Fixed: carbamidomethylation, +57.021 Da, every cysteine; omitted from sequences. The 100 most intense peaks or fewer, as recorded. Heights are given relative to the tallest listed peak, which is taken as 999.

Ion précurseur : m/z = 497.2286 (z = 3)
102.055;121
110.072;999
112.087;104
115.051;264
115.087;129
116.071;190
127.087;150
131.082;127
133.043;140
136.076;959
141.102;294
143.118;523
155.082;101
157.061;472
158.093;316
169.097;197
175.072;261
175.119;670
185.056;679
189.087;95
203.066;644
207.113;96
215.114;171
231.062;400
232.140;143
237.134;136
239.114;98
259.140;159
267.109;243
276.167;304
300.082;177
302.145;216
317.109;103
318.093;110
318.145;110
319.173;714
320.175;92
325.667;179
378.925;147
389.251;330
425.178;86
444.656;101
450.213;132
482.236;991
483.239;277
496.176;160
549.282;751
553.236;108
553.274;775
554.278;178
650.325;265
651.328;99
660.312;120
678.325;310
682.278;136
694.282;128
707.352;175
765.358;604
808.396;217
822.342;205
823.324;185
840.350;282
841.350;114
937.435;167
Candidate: SDNVHQ(deam)TGPAYSGR (very likely, 95%)
Mods: deamidation on Q6 | Formula: C61H92N20O24 | Precursor error: +3.1 ppm | Matched intensity: 66%
Labelled peaks: 110.072 is immonium H, 112.087 is immonium R-NH3, 127.087 is int(GP-CO), 136.076 is immonium Y, 141.102 is int(PA-CO), 155.082 is int(GP), 158.093 is y1-NH3, 169.097 is int(PA), 175.072 is a2, 175.119 is y1, 185.056 is b2-H2O, 203.066 is b2, 215.114 is y2-NH3, 232.140 is y2, 237.134 is int(VH), 239.114 is int(HQ(deam)-CO), 267.109 is int(HQ(deam)), 300.082 is b3-NH3, 302.145 is y3-NH3, 317.109 is b3, 319.173 is y3, 320.175 is y3 M+1, 325.667 is y6 2+, 425.178 is int(HQ(deam)TG), 482.236 is y4, 483.239 is y4 M+1, 553.236 is b5, 553.274 is y5, 554.278 is y5 M+1, 650.325 is y6, 651.328 is y6 M+1, 682.278 is b6, 707.352 is y7, 808.396 is y8, 822.342 is b8-H2O, 823.324 is b8-NH3, 840.350 is b8, 841.350 is b8 M+1, 937.435 is y9

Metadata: The specimen is from Rattus norvegicus. Conditions of this sample: method: nanoLC-MS/MS, data-dependent acquisition, label-free. Enzymatic digestion was performed using trypsin.